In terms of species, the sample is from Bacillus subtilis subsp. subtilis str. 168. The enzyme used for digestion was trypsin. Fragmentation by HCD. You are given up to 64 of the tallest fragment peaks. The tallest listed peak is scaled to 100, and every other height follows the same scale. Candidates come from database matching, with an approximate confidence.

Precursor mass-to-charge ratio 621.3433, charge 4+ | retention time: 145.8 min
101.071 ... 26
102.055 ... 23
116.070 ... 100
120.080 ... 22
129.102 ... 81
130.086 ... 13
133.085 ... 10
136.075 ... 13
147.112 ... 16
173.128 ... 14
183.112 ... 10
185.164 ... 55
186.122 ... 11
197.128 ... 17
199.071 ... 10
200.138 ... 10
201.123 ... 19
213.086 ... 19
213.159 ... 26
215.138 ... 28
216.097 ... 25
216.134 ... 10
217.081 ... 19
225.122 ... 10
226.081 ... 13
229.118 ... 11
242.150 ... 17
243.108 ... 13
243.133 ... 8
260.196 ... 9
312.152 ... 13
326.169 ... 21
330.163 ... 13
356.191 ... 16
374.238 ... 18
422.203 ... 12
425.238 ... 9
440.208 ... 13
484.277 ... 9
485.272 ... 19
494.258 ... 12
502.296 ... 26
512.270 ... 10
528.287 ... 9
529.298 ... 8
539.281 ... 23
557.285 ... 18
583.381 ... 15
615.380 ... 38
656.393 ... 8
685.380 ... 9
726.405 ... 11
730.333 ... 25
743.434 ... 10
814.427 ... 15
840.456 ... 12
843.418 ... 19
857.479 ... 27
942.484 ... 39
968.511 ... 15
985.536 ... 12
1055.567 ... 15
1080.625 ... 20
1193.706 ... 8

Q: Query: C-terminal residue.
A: K = lysine.

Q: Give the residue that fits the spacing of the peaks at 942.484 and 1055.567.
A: A gap of 113.083 fits leucine or isoleucine (L/I), residue mass 113.084.

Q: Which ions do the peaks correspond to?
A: y1 147.112 | y2 260.196 | y3 374.238 | y4 502.296 | y5 615.380 | y6 743.434 | y7 857.479 | y8 985.536 | b2 213.159 | b7 685.380 | b8 814.427 | b9 942.484 | b10 1055.567 | b10++ 528.287 | y1-H2O 129.102 | y1-NH3 130.086 | y4-NH3 485.272 | y6-NH3 726.405 | y7-NH3 840.456 | y8-NH3 968.511 | a2 185.164 | internal-ISE-H2O 312.152 | internal-ISE 330.163 | internal-IQN 356.191 | internal-EQII 484.277 | imm(Q) 101.071 | imm(E) 102.055

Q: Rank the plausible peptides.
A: VLSKEGAEQIISEIQNQLQNLK
How sure: secure, 99%

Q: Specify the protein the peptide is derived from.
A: Transition state regulatory protein AbrB (abrB, P08874), residues 75 to 96.

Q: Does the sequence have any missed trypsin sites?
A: No cut occurred after K4, so the count is 1.